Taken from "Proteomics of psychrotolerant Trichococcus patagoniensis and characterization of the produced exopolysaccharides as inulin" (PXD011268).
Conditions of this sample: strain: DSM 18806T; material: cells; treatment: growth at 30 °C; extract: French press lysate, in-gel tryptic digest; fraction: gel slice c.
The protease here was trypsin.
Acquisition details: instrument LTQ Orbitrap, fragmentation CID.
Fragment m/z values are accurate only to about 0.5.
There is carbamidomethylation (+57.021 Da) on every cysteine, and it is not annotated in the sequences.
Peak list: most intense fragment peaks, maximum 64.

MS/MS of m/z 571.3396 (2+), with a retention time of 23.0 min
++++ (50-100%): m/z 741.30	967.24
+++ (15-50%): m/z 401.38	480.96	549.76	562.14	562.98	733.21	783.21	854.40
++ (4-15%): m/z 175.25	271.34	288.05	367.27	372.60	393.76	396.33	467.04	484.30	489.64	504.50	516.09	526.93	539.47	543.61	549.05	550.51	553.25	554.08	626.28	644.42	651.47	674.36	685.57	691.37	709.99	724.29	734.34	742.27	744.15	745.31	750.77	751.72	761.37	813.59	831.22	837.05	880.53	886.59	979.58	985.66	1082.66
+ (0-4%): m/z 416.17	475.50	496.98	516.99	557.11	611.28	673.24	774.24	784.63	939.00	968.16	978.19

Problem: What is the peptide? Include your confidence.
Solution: RVLQEDLIR (98%)

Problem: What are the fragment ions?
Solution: y1 at 175.25, y2 at 288.05, y3 at 401.38, y4 at 516.09, y4 isotope at 516.99, p-H2O++ at 562.14, b5 at 626.28, b6-NH3 at 724.29, b6 at 741.30, b6 isotope at 742.27, b7 at 854.40, y7 at 886.59, b8 at 967.24, b8 isotope at 968.16, y8 at 985.66